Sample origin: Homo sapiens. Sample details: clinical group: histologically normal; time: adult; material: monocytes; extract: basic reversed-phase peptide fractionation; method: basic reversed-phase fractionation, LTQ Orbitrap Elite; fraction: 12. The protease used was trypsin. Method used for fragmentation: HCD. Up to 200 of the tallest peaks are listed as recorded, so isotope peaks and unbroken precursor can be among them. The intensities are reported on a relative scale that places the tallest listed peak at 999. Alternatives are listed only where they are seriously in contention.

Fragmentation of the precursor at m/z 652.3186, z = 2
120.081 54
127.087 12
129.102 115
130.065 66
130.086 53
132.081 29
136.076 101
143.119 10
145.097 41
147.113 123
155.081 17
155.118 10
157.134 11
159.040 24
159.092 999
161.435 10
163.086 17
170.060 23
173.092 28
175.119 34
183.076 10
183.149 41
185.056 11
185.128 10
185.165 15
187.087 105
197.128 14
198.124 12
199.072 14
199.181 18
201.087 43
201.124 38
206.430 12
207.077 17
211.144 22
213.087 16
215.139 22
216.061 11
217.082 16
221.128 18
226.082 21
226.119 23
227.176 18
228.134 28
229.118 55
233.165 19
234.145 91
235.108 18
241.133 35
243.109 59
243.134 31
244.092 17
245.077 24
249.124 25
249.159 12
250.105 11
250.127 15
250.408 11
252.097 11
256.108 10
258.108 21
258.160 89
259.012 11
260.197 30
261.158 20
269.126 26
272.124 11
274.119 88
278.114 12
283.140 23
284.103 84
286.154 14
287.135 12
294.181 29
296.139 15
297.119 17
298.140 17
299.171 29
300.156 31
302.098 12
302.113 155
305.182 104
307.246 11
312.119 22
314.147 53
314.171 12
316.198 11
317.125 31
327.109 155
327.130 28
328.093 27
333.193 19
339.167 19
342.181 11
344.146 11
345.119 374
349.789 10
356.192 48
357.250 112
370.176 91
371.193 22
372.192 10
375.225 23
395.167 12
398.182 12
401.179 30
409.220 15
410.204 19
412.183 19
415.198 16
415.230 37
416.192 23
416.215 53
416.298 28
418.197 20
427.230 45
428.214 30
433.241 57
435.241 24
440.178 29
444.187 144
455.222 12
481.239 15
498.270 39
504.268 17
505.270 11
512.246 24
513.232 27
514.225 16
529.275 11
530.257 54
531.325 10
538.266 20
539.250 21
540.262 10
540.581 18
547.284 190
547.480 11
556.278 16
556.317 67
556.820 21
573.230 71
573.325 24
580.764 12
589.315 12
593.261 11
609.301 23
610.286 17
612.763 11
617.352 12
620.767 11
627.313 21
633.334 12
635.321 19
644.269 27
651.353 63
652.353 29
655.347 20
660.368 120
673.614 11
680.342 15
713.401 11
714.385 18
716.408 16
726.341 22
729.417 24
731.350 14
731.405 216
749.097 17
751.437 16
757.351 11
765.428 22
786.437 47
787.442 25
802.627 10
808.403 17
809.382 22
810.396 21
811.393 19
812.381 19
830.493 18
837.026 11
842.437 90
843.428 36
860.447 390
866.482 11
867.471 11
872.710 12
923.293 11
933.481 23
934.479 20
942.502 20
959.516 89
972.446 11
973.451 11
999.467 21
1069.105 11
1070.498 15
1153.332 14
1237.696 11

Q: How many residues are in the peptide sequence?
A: 11 residues long.

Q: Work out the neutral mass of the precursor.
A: Subtract 1.00728 from the m/z and multiply the result by 2: 1302.623 Da.

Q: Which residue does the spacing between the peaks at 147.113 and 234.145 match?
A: The distance between the peaks is 87.032, which fits the residue mass of serine (S), 87.032.

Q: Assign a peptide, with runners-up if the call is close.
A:
#1 (+43.01)-DWVEALNQASK (very strong, 99%)

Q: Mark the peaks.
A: {"129.102": "y1-H2O+", "130.086": "y1-NH3+", "147.113": "y1+", "157.134": "internal-AL-CO", "159.040": "b1+", "159.092": "imm. W", "173.092": "internal-EA-CO", "183.076": "internal-EA-H2O", "185.128": "internal-AL", "201.087": "internal-EA", "201.124": "internal-VE-CO", "228.134": "internal-LN", "229.118": "internal-VE", "234.145": "y2+", "243.109": "internal-NQ", "258.160": "internal-WV-CO", "269.126": "internal-QAS-H2O", "286.154": "internal-WV", "287.135": "internal-QAS", "299.171": "internal-ALN", "300.156": "internal-VEA", "305.182": "y3+", "314.147": "internal-NQA", "314.171": "internal-EAL", "317.125": "a2+", "327.109": "b2-H2O+", "345.119": "b2+", "356.192": "internal-LNQ", "401.179": "internal-NQAS", "415.198": "internal-WVE", "415.230": "y4-H2O+", "416.192": "a3+", "416.215": "y4-NH3+", "427.230": "internal-ALNQ", "428.214": "internal-EALN", "433.241": "y4+", "444.187": "b3+", "529.275": "y5-H2O+", "530.257": "y5-NH3+", "547.284": "y5+", "573.230": "b4+", "644.269": "b5+", "660.368": "y6+", "713.401": "y7-H2O+", "714.385": "y7-NH3+", "731.405": "y7+", "757.351": "b6+", "842.437": "y8-H2O+", "843.428": "y8-NH3+", "860.447": "y8+", "959.516": "y9+", "1070.498": "b9+"}

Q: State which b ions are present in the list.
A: b1, b2, b3, b4, b5, b6 and b9.

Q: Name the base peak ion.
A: At m/z 159.092 the ion is imm. W, which denotes the immonium ion of tryptophan.

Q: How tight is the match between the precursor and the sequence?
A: The calculated m/z equals 652.3175; accordingly, the error equals +1.7 ppm.

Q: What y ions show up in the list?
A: y1, y2, y3, y4, y5, y6, y7, y8 and y9.